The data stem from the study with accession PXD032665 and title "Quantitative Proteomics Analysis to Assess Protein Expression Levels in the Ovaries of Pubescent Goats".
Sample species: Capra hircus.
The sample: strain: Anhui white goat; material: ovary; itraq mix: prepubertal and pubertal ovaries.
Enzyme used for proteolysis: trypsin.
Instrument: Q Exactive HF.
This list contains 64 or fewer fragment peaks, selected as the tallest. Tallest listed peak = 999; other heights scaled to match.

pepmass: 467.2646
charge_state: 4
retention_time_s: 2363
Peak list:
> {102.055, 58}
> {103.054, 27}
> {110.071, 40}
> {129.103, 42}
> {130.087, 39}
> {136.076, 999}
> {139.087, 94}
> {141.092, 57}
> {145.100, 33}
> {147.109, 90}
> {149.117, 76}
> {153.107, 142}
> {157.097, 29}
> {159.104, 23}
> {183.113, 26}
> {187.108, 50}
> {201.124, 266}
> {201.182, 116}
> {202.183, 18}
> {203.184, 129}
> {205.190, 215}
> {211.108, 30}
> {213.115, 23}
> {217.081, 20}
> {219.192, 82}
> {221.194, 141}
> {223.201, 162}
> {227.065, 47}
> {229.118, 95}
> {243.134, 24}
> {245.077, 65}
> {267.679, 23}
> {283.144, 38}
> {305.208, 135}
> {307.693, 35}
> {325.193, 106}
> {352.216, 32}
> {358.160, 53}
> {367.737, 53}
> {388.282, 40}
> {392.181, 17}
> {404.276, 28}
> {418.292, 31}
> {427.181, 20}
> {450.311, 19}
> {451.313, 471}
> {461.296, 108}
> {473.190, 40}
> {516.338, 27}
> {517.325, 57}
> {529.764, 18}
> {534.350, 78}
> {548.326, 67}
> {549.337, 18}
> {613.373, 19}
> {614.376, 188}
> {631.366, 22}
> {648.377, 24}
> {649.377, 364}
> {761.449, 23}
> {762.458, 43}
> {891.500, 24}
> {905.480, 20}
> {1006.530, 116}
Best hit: TK(+304.21)DIEDVFYK(+304.21) (prob. 0.99)
Theoretical neutral mass: 1865.0396 Da; Precursor error: -5.5 ppm; Intensity explained: 60%; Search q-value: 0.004; Order not fixed by the main ion series: T1-K2
Ion assignments:
- 451.313: y1
- 614.376: y2
- 307.693: y2++
- 761.449: y3
- 534.350: b2
- 267.679: b2++
- 649.377: b3
- 325.193: b3++
- 762.458: b4
- 891.500: b5
- 1006.530: b6
- 516.338: b2-H2O
- 517.325: b2-NH3
- 631.366: b3-H2O
- 201.124: internal-DI-CO
- 217.081: internal-ED-CO
- 227.065: internal-ED-H2O
- 229.118: internal-DI
- 245.077: internal-ED
- 358.160: internal-DIE
- 548.326: internal-K(+304.21)D
- 102.055: immonium E
- 136.076: immonium Y
- 305.208: tag ion